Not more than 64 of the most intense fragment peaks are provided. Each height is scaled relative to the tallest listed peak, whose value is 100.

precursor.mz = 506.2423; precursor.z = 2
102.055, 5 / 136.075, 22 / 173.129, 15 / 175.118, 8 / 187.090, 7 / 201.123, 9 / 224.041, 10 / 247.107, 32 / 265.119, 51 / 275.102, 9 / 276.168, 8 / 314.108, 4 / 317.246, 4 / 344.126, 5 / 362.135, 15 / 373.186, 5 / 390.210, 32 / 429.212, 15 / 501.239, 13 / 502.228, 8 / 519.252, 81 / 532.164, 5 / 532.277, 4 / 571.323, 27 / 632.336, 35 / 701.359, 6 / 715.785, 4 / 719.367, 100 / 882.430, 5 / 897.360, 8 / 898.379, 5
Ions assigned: 175.118 is y1 +R; 276.168 is y2 +T; 390.210 is y3 +N; 519.252 is y4 +E; 632.336 is y5 +L; 719.367 is y6 +S; 882.430 is y7 +Y; 373.186 is y3-NH3; 501.239 is y4-H2O; 502.228 is y4-NH3; 701.359 is y6-H2O; 275.102 is b2-H2O; 362.135 is b3-H2O; 102.055 is a1; 265.119 is a2; 173.129 is int. SL-CO; 201.123 is int. SL; 136.075 is Imm-Y
Call: EYSLENTR (confidence 99%)
Modifications: none
Elemental formula: C42H66N12O17
Calculated mass: 1010.4669 Da
Precursor error: +3.1 ppm
Cleavages seen: 7 of 7
Source protein: Elongation factor G (fusA, A0A4P9C8N5)
Protein's organism: Eubacterium maltosivorans
Measured neutral mass: 1010.470 Da

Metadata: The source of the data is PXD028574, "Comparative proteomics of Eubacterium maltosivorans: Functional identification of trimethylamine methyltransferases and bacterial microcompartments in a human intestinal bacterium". Biological source: Eubacterium maltosivorans. Sample conditions: material: cells; medium: basal medium with 2.5 g/L peptone and 2.5 g/L yeast extract; treatment: carnitine; dose: 20 mM; time: late exponential phase. Enzyme: trypsin. Instrument used: Orbitrap Exploris 480. Fragmentation used: HCD.